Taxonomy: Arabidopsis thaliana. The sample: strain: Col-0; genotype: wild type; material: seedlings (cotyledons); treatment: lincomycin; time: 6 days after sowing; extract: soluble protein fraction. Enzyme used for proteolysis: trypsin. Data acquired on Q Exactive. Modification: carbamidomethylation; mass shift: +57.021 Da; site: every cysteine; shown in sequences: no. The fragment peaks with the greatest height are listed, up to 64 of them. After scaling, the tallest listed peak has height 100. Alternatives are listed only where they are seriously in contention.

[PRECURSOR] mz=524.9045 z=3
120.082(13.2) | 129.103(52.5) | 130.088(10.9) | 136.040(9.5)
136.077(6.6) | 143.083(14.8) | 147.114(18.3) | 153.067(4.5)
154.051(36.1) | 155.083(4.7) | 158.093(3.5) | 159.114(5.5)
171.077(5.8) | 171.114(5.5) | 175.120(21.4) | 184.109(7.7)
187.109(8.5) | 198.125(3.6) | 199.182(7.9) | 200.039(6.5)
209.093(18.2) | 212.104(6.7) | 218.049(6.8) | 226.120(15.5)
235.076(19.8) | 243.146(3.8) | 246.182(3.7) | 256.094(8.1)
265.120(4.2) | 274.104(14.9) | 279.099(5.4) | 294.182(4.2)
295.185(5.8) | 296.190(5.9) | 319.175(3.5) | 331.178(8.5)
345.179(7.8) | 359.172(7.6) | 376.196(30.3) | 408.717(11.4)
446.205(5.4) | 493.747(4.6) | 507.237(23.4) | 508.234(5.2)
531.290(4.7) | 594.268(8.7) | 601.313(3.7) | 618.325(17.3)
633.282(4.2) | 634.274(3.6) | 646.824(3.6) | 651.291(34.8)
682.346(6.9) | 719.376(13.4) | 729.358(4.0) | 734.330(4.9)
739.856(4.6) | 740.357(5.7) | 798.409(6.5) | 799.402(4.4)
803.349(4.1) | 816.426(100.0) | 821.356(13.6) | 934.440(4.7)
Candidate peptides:
1. NKPGGFSSM[Oxidation]GSMGSGR, 0.99
Molecular formula: C62H101N21O23S2
Monoisotopic mass: 1571.6821 Da
Backbone bonds with an ion: 8 of 15
Residues the ladder does not order: N1-K2, P3-F6, S7-M9, S14-G15
Fragment ions: 120.08 -> F immonium, 158.09 -> y1-NH3, 175.12 -> y1, 212.10 -> internal-PGG, 226.12 -> b2-NH3, 243.15 -> b2, 319.18 -> y3, 359.17 -> y4-NH3, 376.20 -> y4, 446.21 -> internal-PGGFS, 507.24 -> y5, 594.27 -> y6, 601.31 -> b6, 633.28 -> y7-H2O, 651.29 -> y7, 734.33 -> y8-CH4SO, 821.36 -> y9-CH4SO